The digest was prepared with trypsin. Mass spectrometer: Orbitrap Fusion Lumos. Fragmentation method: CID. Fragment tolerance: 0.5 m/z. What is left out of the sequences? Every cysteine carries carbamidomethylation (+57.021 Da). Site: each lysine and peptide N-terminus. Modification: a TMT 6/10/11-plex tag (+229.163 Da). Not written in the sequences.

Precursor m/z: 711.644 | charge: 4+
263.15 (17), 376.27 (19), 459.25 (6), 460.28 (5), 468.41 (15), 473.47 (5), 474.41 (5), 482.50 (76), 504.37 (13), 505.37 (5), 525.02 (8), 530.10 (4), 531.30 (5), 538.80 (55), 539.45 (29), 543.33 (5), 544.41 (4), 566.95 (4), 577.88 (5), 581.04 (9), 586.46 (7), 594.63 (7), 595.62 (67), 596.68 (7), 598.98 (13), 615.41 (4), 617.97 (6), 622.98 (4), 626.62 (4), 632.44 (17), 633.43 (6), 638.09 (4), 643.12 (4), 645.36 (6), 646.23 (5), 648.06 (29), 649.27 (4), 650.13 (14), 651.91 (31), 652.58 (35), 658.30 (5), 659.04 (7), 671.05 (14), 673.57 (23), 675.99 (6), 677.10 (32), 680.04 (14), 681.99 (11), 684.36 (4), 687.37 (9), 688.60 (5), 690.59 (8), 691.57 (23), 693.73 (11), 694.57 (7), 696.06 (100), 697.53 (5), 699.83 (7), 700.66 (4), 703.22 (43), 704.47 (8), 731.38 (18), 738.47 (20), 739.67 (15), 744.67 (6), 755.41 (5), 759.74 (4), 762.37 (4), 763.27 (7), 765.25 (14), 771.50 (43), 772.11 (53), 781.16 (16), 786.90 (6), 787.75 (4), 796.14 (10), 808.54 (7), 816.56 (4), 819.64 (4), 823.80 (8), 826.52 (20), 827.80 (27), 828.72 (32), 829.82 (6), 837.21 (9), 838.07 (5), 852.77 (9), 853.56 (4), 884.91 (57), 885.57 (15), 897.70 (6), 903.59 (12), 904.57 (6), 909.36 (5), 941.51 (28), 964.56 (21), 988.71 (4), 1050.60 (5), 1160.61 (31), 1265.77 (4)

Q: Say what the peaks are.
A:
y1 +K: 376.27
y2 +Q: 504.37
y3 +Q: 632.44
y4 +A: 703.22
y5 +L: 816.56
y6 +S: 903.59
y7 +M[Oxidation]: 1050.60
y11 2+: 771.50
y12 2+ +L: 827.80
y13 2+ +I: 884.91
y14 2+ +L: 941.51
y15 3+ +H: 673.57
b5: 755.41
b6 +A: 826.52
b8 2+ +HL: 538.80
b9 2+ +I: 595.62
b10 2+ +L: 651.91
b12 2+ +PE: 765.25
b14 2+ +QH: 897.70
b14 3+: 598.98
b15 3+ +M[Oxidation]: 648.06
b16 3+ +S: 677.10
y3-NH3: 615.41
y6-H2O: 885.57
b7 2+ or y10 3+: 482.50
y2 M+1: 505.37
y3 M+1: 633.43
y6 M+1: 904.57

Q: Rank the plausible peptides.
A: ETPPTAHLILPEQHM[Oxidation]SLAQQK
Match probability: 99%
Close rivals: none